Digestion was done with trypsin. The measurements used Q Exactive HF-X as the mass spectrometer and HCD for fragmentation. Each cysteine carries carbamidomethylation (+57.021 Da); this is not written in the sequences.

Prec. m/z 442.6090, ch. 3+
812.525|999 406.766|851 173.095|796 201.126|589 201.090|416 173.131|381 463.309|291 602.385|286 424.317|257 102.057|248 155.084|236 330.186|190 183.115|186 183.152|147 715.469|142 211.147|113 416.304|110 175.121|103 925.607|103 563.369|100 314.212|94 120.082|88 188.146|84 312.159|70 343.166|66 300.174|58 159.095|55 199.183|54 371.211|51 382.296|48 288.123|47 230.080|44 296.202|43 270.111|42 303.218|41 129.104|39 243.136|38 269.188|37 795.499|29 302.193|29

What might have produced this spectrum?
* AESLLPLWLKR (0.99)

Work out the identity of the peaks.
y1 at 175.121, y2 at 303.218, y3 at 416.304, y4 at 602.385, y5 at 715.469, y6 at 812.525, y6++ at 406.766, y7 at 925.607, y7++ at 463.309, y9++ at 563.369, b2 at 201.090, b3 at 288.123, y6-NH3 at 795.499, b3-H2O at 270.111, a2 at 173.095, int. SL-CO at 173.131, int. SL-H2O at 183.115, int. LP-CO at 183.152, int. SL at 201.126, int. LP at 211.147, int. SLL-H2O at 296.202, int. LW at 300.174, int. SLL at 314.212, imm(E) at 102.057, imm(W) at 159.095